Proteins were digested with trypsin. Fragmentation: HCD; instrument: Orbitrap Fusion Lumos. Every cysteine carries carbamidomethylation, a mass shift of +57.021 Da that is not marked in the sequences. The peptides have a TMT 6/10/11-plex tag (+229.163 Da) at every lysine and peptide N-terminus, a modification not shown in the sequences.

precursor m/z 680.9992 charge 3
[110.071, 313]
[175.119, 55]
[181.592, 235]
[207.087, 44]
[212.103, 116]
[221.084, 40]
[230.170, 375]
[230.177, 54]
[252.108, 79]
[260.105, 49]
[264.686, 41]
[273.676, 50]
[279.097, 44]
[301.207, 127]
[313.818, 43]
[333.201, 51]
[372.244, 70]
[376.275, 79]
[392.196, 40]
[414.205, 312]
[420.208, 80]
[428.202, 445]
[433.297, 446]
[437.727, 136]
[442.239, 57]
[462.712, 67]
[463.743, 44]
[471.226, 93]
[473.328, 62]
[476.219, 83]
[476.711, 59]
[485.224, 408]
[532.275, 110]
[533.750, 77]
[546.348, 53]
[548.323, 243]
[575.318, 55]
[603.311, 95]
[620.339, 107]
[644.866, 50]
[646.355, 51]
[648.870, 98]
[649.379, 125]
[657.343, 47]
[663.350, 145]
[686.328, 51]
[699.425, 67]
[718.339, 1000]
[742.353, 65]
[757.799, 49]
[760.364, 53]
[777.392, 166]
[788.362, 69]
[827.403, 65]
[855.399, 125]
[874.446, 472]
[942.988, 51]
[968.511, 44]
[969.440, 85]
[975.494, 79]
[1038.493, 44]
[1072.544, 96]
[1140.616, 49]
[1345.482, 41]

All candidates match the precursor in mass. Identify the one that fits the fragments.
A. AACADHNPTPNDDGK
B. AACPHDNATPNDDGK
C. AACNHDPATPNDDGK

AACADHNPTPNDDGK, candidate A. Matched fragment ions of the b and y series: 19 for A, 12 for B and 13 for C.

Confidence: 0.99
Ion assignments: 110.071 (immonium H), 212.103 (internal NP), 230.170 (whole tag), 252.108 (internal HN), 301.207 (b(1)), 372.244 (b(2)), 376.275 (y(1)), 428.202 (b(6)++), 433.297 (y(2)), 437.727 (y(6)++), 476.219 (b(7)-H2O++), 476.711 (b(7)-NH3++), 485.224 (b(7)++), 532.275 (b(3)), 533.750 (b(8)++), 548.323 (y(3)), 575.318 (a(4)), 603.311 (b(4)), 663.350 (y(4)), 718.339 (b(5)), 760.364 (y(5)-NH3), 777.392 (y(5)), 827.403 (a(6)), 855.399 (b(6)), 874.446 (y(6)), 969.440 (b(7)), 975.494 (y(7)), 1072.544 (y(8))